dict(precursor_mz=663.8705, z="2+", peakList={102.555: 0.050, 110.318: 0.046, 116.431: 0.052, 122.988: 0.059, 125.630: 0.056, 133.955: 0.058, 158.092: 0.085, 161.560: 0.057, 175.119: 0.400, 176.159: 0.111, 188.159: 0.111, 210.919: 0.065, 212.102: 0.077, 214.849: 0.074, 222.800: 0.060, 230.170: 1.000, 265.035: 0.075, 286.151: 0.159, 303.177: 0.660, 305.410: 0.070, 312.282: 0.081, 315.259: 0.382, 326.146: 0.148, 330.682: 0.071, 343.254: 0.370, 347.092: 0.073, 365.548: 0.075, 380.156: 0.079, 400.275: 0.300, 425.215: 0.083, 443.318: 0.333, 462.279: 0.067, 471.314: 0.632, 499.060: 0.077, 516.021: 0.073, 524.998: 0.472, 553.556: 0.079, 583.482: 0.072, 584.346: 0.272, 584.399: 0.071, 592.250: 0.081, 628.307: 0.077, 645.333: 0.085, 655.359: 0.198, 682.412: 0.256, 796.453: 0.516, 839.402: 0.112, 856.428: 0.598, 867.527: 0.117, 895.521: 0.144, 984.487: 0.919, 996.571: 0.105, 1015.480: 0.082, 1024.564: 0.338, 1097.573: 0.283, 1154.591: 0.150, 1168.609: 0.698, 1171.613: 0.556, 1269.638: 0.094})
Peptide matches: {"(+229.16)-IGAPNNVEQR": "99%"}
Modified residues: a TMT 6/10/11-plex tag on the N-terminus | Formula: C53[13C]4H96N17[15N]O18 | Calculated monoisotopic mass: 1325.7255 Da | Error: +0.7 ppm | Intensity explained: 65% | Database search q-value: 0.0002 | Order not fixed by the main ion series: P4-N5
Ions assigned: 158.092 -> y1-17, 175.119 -> y1, 212.102 -> PN internal, 230.170 -> cleaved tag, 286.151 -> y2-17, 303.177 -> y2, 315.259 -> a1, 326.146 -> PNN internal, 343.254 -> b1, 400.275 -> b2, 425.215 -> PNNV internal, 443.318 -> a3, 471.314 -> b3, 628.307 -> y5-17, 645.333 -> y5, 655.359 -> precursor-17^2+, 682.412 -> b5, 796.453 -> b6, 839.402 -> y7-17, 856.428 -> y7, 867.527 -> a7, 895.521 -> b7, 984.487 -> y9, 996.571 -> a8, 1024.564 -> b8

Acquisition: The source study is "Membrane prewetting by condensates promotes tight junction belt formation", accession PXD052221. Sample species: Canis lupus familiaris. Protein cleavage by trypsin. The instrument in this experiment was Orbitrap Fusion Lumos.